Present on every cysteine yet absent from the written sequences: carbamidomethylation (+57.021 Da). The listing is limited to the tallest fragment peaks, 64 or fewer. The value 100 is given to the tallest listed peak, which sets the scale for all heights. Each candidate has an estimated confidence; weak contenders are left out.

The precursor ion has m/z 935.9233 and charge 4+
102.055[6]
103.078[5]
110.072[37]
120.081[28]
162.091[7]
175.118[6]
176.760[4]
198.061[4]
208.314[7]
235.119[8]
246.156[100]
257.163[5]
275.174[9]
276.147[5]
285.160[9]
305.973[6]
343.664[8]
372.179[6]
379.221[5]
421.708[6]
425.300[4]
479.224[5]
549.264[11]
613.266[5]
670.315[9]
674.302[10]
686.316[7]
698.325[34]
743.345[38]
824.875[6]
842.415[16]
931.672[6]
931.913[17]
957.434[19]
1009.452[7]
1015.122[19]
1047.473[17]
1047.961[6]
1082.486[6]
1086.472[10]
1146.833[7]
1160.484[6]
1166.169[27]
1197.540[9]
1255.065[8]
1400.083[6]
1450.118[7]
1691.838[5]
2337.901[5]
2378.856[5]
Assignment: [Acetyl]-FLEEHPGGEEVLREQAGGDATENFEDVGHSTDAR
Match confidence: speculative
Competing matches: none in contention
Observed mass: 3739.664 Da
Interpreted peaks: 246.156 -> y2 | 743.345 -> y7 | 110.072 -> Imm-H | 698.325 -> b5 | 120.081 -> Imm-F | 1015.122 -> y29(3+) | 957.434 -> y9 | 842.415 -> y8 | 549.264 -> y5 | 1086.472 -> y10 | 674.302 -> y12(2+) | 285.160 -> b2-H2O | 1197.540 -> b22(2+) | 670.315 -> a5 | 275.174 -> a2 | 343.664 -> y6(2+) | 235.119 -> internal-HP | 1450.118 -> b26(2+) | 162.091 -> a1 | 686.316 -> y6 | 1146.833 -> y32(3+) | 1082.486 -> b20(2+) | 175.118 -> y1 | 824.875 -> y15(2+) | 421.708 -> y8(2+) | 931.672 -> parent-NH3(4+) | 102.055 -> Imm-E | 372.179 -> y7(2+) | 479.224 -> y9(2+)

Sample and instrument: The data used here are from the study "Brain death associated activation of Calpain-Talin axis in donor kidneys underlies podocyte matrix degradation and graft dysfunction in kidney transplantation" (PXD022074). Species: Homo sapiens. Recorded for this sample: run type: fraction series; material: kidney cortex biopsy, pooled; fraction: gel slice 22. Cleavage enzyme: trypsin. The mass spectrometer was Q Exactive HF.